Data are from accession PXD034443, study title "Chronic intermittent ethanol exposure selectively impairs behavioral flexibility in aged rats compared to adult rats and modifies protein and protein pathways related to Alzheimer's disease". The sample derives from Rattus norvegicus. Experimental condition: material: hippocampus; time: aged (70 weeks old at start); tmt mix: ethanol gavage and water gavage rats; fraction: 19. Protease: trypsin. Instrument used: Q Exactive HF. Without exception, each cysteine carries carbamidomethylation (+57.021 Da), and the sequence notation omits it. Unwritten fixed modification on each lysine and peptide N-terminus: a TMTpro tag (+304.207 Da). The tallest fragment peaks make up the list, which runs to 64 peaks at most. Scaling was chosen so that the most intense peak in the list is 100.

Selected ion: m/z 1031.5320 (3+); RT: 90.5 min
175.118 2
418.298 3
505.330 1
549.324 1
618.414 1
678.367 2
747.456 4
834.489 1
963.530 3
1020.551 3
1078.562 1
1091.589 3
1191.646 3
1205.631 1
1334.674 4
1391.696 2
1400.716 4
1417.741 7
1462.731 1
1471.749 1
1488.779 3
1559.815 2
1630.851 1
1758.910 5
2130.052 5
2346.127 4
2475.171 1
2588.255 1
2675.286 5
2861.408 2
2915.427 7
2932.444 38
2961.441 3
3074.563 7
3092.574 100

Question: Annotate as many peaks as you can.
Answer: y1+ at 175.118; b1+ at 418.298; b2+ at 505.330; y4+ at 549.324; b3+ at 618.414; y5+ at 678.367; b4+ at 747.456; b5+ at 834.489; b6+ at 963.530; b7+ at 1020.551; y9+ at 1078.562; b8+ at 1091.589; y10+ at 1191.646; b9+ at 1205.631; b10+ at 1334.674; b11+ at 1391.696; y12-NH3+ at 1400.716; y12+ at 1417.741; b12+ at 1462.731; y13-NH3+ at 1471.749; y13+ at 1488.779; y14+ at 1559.815; y15+ at 1630.851; y17+ at 1758.910; y21+ at 2130.052; y23+ at 2346.127; y24+ at 2475.171; y25+ at 2588.255; y26+ at 2675.286; precursor+ at 3092.574

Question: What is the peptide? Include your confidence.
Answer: LSLESEGANEGAAAAPELSALEEAFRR (near certain, 99%)